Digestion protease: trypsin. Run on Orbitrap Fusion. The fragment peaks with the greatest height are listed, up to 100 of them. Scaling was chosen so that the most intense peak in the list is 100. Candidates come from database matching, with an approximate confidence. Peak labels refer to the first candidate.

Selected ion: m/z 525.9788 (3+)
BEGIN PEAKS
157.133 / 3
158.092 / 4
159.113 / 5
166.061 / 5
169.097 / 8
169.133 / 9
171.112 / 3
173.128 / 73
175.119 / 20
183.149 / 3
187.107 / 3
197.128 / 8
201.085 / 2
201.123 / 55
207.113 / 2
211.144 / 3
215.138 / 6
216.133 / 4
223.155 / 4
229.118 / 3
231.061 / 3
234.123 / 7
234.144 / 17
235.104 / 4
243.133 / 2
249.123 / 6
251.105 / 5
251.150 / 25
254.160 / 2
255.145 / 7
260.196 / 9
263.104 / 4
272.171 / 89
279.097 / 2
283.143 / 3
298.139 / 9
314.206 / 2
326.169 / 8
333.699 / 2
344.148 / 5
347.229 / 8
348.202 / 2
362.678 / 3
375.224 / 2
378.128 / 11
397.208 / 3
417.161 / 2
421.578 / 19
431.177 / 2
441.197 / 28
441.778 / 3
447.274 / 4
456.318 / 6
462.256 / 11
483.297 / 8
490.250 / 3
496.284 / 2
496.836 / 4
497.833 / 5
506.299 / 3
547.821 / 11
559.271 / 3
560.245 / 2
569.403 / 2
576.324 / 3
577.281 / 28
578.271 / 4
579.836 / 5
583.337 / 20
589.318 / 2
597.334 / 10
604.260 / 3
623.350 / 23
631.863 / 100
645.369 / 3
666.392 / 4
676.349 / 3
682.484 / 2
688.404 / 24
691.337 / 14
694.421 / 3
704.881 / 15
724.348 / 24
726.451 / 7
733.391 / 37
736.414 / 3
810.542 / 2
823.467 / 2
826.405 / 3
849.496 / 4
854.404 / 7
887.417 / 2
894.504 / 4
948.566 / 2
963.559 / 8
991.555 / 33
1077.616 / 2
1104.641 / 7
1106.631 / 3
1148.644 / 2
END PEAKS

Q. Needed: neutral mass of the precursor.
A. The m/z less the proton mass (1.00728), all multiplied by 3, is 1574.915 Da.

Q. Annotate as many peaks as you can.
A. y1 = 175.12 | y2 = 272.17 | y5 = 597.33 | y8^2 = 483.30 | y9^2 = 547.82 | y10^2 = 583.34 | y11^2 = 631.86 | y11^3 = 421.58 | y12^2 = 688.40 | b2 = 201.12 | b3 = 314.21 | y1-17 = 158.09 | y2-18 = 254.16 | y2-17 = 255.15 | y6-17 = 736.41 | y7-17 = 849.50 | y8-17 = 948.57 | y10-17 = 1148.64 | y11-17^2 = 623.35 | a2 = 173.13 | int(PA) = 169.10 | int(PV-28) = 169.13 | int(LP-28) = 183.15 | int(PV) = 197.13 | int(AE) = 201.09 | int(LP) = 211.14 | int(EV) = 229.12 | int(PAE) = 298.14 | int(PVE) = 326.17 | int(PAEV) = 397.21 | int(PAEVLR) = 666.39

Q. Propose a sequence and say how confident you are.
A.
* SLLPAEVLRPVEPR, 99%
Probable second peptide in the scan: LHPVEDYFDDLSK/3 at m/z 526.59, with y2 = 234.14 | b2 = 251.15 | y3 = 347.23 | b3 = 348.20 | b4 = 447.27 | y4 = 462.26 | y5 = 577.28 | b6 = 691.34 | y6 = 724.35 | b7 = 854.40 | y7 = 887.42